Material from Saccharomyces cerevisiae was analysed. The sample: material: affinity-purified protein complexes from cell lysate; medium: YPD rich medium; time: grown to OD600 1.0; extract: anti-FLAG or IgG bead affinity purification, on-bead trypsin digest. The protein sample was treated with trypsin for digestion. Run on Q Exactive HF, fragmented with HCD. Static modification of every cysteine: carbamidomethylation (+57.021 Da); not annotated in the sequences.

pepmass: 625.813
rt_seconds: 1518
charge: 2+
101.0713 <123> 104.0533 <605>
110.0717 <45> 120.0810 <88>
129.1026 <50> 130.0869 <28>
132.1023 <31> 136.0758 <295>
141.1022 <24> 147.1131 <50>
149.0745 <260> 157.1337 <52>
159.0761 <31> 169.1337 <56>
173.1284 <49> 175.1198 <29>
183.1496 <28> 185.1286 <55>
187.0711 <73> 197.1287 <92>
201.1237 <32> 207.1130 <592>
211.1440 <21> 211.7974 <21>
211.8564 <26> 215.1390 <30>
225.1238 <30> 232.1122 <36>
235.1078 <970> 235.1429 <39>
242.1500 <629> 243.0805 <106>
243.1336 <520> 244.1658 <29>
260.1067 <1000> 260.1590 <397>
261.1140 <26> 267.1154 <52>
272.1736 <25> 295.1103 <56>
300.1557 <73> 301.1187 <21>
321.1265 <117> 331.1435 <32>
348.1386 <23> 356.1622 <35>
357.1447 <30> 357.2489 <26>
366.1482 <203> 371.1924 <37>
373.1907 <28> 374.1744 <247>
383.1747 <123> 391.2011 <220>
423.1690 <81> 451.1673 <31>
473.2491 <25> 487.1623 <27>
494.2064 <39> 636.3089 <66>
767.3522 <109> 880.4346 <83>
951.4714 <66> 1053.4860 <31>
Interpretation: GELALMYNSPR
ID confidence: 85%
Mods: none; Elemental formula: C54H87N15O17S; Calculated mass: 1249.6125 Da; Species: Saccharomyces cerevisiae; Measured neutral mass: 1249.611 Da; Termini: one end was not made by the enzyme; Order not fixed by the main ion series: G1-E2, N8-S9
Annotated peaks: 104.05 is imm(M), 136.08 is imm(Y), 159.08 is a2, 175.12 is y1, 187.07 is b2, 272.17 is y2, 300.16 is b3, 371.19 is b4, 473.25 is y4, 636.31 is y5, 767.35 is y6, 880.43 is y7, 951.47 is y8